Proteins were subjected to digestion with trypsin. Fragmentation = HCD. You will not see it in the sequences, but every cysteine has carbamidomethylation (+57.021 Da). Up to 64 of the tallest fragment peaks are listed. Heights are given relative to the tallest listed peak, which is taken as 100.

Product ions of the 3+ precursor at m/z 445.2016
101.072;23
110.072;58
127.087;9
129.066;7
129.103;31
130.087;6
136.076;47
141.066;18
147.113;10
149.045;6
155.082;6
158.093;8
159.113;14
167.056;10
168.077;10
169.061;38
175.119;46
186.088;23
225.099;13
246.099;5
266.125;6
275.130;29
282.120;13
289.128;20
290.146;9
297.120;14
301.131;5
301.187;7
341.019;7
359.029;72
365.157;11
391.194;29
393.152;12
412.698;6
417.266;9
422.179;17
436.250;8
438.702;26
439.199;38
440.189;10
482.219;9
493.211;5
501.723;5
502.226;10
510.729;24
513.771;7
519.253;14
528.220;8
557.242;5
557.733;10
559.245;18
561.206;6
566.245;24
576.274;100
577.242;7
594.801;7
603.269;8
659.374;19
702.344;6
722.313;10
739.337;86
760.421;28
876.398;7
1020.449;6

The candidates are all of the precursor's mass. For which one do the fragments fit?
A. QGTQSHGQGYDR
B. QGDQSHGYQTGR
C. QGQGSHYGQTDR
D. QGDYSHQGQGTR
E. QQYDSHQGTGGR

C, namely QGQGSHYGQTDR. The b and y ions that match come to 5 for A, 3 for B, 13 for C, 3 for D and 2 for E.

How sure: high, 99%
Explained peaks: 175.119 -> y1 +R; 290.146 -> y2 +D; 391.194 -> y3 +T; 519.253 -> y4 +Q; 576.274 -> y5 +G; 739.337 -> y6 +Y; 876.398 -> y7 +H; 438.702 -> y7(2+); 482.219 -> y8(2+) +S; 1020.449 -> y9 +G; 510.729 -> y9(2+); 603.269 -> y11(2+) +GQ; 186.088 -> b2 +QG; 502.226 -> y4-17; 559.245 -> y5-17; 722.313 -> y6-17; 501.723 -> y9-18(2+); 566.245 -> y10-17(2+); 168.077 -> b2-18; 169.061 -> b2-17; 297.120 -> b3-17; 440.189 -> b5-18; 289.128 -> b6-18(2+); 101.072 -> a1; 158.093 -> a2; 439.199 -> precursor-18(3+); 225.099 -> int. SH; 282.120 -> int. GSH; 301.131 -> int. HY; 110.072 -> imm(H); 136.076 -> imm(Y)